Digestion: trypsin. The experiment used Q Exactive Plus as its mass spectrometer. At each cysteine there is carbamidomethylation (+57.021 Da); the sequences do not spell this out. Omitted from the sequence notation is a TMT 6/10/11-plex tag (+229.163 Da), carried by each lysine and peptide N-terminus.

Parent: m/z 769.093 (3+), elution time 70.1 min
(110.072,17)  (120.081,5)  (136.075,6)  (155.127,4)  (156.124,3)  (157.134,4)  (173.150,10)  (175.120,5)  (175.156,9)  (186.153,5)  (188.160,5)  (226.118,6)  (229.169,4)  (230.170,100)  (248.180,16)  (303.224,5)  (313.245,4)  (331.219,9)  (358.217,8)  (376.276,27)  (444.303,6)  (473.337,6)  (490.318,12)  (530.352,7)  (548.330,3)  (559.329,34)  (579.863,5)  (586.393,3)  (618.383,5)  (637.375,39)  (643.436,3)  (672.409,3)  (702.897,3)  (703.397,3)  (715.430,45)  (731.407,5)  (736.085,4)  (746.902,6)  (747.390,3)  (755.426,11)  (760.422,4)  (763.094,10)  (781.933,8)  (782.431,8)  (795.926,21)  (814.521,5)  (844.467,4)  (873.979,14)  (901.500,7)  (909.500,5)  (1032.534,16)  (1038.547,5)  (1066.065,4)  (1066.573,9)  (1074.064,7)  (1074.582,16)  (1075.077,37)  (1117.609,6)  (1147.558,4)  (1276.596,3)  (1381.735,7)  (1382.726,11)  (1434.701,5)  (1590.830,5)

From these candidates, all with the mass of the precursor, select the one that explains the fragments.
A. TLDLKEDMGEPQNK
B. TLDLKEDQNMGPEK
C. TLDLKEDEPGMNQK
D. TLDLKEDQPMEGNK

It is A, TLDLKEDMGEPQNK. Matches among the b and y ions: 21 for A, 11 for B, 13 for C and 12 for D.

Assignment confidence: 0.99
Peak assignments: internal PQ 226.118; cleaved tag 230.170; a1 303.224; b1 331.219; y4^2+ 358.217; y1 376.276; b2 444.303; y2 490.318; b3 559.329; b6^2+ 579.863; y3 618.383; b7^2+ 637.375; b4 672.409; b8^2+ 702.897; b8^2+ iso1 703.397; y4 715.430; b9^2+ 731.407; precursor-H2O^3+ 763.094; b10^2+ 795.926; y5 844.467; y11^2+ 873.979; y6 901.500; y7 1032.534; y8 1147.558; y9 1276.596; b10 1590.830